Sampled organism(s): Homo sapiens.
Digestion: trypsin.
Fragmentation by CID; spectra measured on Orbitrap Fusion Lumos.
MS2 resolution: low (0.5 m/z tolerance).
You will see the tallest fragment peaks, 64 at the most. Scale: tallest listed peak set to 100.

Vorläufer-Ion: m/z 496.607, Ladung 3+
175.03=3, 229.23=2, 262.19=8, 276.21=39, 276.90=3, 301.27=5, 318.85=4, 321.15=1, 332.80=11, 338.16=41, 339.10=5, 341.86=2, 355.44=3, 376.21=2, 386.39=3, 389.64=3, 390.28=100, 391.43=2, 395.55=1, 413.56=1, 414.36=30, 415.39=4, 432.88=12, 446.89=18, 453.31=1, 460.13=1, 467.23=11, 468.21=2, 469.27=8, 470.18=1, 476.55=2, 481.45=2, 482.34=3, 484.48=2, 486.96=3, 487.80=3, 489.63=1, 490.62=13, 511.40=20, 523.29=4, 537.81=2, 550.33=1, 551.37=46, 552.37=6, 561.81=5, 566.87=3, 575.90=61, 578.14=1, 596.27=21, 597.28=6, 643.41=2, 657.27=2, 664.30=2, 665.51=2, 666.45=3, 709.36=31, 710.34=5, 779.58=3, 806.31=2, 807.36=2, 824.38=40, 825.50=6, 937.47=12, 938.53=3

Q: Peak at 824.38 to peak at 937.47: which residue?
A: Peak-to-peak difference 113.09; matches leucine or isoleucine (L/I), residue mass 113.08.

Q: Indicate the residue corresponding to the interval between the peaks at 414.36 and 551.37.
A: gap=137.01; residue=histidine (H); residue mass=137.06

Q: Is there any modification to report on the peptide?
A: Yes, as follows: a TMT 6/10/11-plex tag on the N-terminus.

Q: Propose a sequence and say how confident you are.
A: [+229.1629]-AIHLDLEEYR
Conf.: high, 99%
Runners-up: none in contention

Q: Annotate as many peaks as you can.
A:
m/z 175.03: y1
m/z 276.21: b3++
m/z 301.27: b1
m/z 332.80: b4++
m/z 338.16: y2
m/z 355.44: y5++
m/z 386.39: a2
m/z 390.28: b5++
m/z 414.36: b2
m/z 415.39: b2 iso1
m/z 446.89: b6++
m/z 467.23: y3
m/z 468.21: y3 iso1
m/z 469.27: y7++
m/z 490.62: precursor-H2O+++
m/z 511.40: b7++
m/z 523.29: a3
m/z 551.37: b3
m/z 552.37: b3 iso1
m/z 566.87: b8-H2O++
m/z 575.90: b8++
m/z 596.27: y4
m/z 597.28: y4 iso1
m/z 657.27: b9++
m/z 709.36: y5
m/z 710.34: y5 iso1
m/z 779.58: b5
m/z 824.38: y6
m/z 825.50: y6 iso1
m/z 937.47: y7
m/z 938.53: y7 iso1

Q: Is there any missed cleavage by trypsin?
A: No site was missed.

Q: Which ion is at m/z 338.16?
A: It is y2 at m/z 338.16: the last 2 residues (YR), charge 1+.

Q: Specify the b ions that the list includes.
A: b1, b2, b3, b4, b5, b6, b7, b8 and b9.